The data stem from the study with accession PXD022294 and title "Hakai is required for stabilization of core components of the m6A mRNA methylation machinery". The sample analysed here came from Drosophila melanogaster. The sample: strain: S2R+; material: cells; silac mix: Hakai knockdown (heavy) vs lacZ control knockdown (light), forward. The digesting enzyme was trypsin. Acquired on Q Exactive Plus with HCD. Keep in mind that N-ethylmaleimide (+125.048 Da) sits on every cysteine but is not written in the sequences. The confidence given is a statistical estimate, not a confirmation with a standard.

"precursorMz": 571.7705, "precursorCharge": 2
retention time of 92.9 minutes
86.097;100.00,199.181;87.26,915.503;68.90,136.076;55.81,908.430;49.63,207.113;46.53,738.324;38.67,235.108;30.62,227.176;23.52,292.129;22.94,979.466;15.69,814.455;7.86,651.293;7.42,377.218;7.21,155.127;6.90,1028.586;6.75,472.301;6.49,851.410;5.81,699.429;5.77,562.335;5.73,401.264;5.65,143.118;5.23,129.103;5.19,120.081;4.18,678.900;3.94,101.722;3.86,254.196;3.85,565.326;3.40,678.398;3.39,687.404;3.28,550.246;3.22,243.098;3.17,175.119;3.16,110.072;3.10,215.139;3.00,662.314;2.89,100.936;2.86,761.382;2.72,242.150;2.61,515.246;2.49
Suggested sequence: YAGLSTCFR (0.99)
Calculated mass: 1141.5226 Da
Matched intensity: 58%
Backbone bonds with an ion: 7 of 8
Protein match: serine--tRNA ligase (SerRS, Q9VQL1)
Position in protein: 295-303
Observed mass: 1141.526 Da
Fragment matches: 86.097 is imm(L/I) | 120.081 is imm(F) | 136.076 is imm(Y) | 175.119 is y1+ | 207.113 is a2+ | 235.108 is b2+ | 242.150 is internal-AGL | 292.129 is b3+ | 550.246 is y3+ | 651.293 is y4+ | 738.324 is y5+ | 851.410 is y6+ | 908.430 is y7+ | 979.466 is y8+